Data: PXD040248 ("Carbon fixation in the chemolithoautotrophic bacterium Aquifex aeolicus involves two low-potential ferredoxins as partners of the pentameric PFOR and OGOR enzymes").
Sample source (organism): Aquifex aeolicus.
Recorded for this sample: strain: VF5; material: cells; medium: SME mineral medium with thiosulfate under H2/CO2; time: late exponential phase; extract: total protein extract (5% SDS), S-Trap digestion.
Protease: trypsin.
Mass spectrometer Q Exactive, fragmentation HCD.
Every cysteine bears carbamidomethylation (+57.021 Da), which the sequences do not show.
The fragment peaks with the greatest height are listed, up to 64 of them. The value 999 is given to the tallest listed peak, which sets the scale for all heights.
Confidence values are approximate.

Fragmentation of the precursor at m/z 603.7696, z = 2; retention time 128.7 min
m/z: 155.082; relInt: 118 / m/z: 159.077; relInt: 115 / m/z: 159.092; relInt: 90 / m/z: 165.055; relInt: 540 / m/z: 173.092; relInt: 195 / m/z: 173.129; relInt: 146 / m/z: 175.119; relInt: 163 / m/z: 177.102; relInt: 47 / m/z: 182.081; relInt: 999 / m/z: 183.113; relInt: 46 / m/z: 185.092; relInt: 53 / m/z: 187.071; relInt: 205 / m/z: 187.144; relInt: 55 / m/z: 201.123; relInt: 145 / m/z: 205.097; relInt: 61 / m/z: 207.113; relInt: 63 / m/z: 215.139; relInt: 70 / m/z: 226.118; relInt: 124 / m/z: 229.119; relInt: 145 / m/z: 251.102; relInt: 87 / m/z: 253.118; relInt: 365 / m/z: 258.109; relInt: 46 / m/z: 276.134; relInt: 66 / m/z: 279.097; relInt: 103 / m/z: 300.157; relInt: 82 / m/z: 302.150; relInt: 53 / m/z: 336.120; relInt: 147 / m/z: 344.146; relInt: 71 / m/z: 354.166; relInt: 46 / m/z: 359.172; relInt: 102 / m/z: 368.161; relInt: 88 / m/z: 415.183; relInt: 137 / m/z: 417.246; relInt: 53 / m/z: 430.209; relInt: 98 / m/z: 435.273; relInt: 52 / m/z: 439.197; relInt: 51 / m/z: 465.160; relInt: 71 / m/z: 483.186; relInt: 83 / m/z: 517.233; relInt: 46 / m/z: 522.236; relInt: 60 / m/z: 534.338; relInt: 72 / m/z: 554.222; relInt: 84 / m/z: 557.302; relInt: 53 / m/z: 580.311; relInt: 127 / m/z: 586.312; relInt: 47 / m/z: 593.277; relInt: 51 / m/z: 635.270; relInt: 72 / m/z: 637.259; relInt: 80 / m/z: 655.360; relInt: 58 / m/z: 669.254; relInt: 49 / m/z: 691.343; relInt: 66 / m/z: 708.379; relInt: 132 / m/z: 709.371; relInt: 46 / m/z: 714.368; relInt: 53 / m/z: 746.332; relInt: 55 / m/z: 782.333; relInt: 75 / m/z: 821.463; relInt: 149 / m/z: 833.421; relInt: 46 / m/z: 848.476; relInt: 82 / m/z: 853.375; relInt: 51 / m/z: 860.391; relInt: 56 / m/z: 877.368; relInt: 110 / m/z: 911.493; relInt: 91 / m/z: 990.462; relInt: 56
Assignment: ADIDYGFATAY (99%)
Modifications: none | Calculated monoisotopic mass: 1205.5241 Da | Mass error: +0.5 ppm | Explained intensity: 38% | Protein: Small ribosomal subunit protein uS3 (rpsC, O66437) | Residues: 181-191 | Peptide ends: one end was not made by the enzyme
Assignments: 182.08 (y1) | 253.12 (y2) | 187.07 (b2) | 336.12 (int(DYG)) | 415.18 (b4) | 159.08 (a2) | 368.16 (int(YGF)) | 483.19 (int(DYGF)) | 300.16 (b3) | 782.33 (b7) | 635.27 (b6) | 344.15 (int(DID)) | 276.13 (int(GFA)) | 853.38 (b8) | 439.20 (int(YGFA)) | 354.17 (y3)